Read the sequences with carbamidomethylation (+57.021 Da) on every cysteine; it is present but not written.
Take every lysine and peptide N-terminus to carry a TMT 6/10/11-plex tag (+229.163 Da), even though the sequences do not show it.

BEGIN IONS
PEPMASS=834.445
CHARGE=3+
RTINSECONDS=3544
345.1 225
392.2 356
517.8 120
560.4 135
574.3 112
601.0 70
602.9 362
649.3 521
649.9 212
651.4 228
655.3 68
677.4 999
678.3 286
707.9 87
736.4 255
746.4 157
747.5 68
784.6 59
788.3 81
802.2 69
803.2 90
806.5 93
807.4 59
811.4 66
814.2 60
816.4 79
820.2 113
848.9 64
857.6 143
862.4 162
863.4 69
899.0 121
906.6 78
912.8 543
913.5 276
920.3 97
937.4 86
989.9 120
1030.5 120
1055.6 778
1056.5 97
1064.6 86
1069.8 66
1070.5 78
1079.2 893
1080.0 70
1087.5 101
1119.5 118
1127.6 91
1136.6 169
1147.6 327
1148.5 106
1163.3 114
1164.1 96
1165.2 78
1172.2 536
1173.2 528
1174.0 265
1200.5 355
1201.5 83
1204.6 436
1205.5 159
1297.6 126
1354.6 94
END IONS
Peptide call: not identified

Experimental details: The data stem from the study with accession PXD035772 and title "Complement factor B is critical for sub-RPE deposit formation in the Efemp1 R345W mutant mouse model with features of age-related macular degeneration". The sample was prepared from Mus musculus. The sample was digested using trypsin. These are CID spectra acquired on Orbitrap Fusion Lumos. Fragment tolerance: 0.5 m/z.